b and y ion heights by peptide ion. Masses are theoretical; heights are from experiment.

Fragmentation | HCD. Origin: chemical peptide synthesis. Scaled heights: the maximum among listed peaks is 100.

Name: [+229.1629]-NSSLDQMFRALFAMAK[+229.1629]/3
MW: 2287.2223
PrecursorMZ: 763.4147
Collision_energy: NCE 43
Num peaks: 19
344.2131 35 b1
376.2757 100 y1
431.2452 16 b2
447.3128 34 y2
518.2772 32 b3
578.3533 24 y3
631.3613 20 b4
649.3904 28 y4
654.8320 5 b9^2+
746.3882 70 b5
771.9280 13 y11^2+
796.4589 18 y5
820.4268 7 b12^2+
855.9454 4 b13^2+
874.4468 46 b6
909.5429 9 y6
980.5800 12 y7
1005.4872 23 b7
1152.5557 7 b8

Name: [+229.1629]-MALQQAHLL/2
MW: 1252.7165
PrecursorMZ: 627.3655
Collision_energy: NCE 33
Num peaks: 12
245.1860 3 y2
361.2107 3 b1
382.2449 15 y3
432.2478 6 b2
453.2820 3 y4
505.2762 100 b7^2+
545.3318 11 b3
561.8182 27 b8^2+
673.3904 12 b4
801.4490 17 b5
872.4861 48 b6
1009.5450 2 b7

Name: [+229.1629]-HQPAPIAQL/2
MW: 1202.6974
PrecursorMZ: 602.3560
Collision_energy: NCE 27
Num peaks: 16
132.1019 2 y1
260.1605 21 y2
331.1976 15 y3
332.1924 37 b4^2+
367.2291 9 b1
380.7188 22 b5^2+
437.2608 50 b6^2+
472.7794 66 b7^2+
495.2877 35 b2
536.8087 100 b8^2+
541.3344 32 y5
663.3776 76 b4
709.4243 10 y7
873.5144 34 b6
944.5515 48 b7
1072.6101 4 b8

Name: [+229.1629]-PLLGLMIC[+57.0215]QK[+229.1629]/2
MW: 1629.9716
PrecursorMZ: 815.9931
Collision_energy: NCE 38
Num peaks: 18
327.2230 7 b1
376.2757 52 y1
440.3070 100 b2
504.3343 25 y2
553.3911 64 b3
610.4125 48 b4
664.3650 67 y3
723.4966 45 b5
777.4490 36 y4
854.5371 50 b6
908.4895 37 y5
967.6212 23 b7
1021.5735 12 y6
1078.5951 57 y7
1127.6519 8 b8
1191.6791 24 y8
1255.7104 3 b9
1304.7632 7 y9

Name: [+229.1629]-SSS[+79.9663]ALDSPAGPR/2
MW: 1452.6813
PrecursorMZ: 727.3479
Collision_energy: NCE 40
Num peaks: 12
175.1190 14 y1
272.1717 8 y2
317.2022 19 b1
329.1932 7 y3
400.2303 2 y4
404.2343 9 b2
497.2831 15 y5
584.3151 100 y6
699.3420 6 y7
812.4261 3 y8
870.3807 2 b6
883.4632 7 y9

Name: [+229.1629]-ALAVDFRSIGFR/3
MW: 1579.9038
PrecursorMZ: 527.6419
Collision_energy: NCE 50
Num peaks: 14
175.1190 73 y1
301.2073 100 b1
322.1874 8 y2
368.2166 6 y6^2+
379.2088 24 y3
414.2914 92 b2
441.7509 24 y7^2+
485.3285 84 b3
492.2929 16 y4
501.8003 4 b7^2+
579.3250 53 y5
584.3969 14 b4
699.4238 31 b5
846.4922 2 b6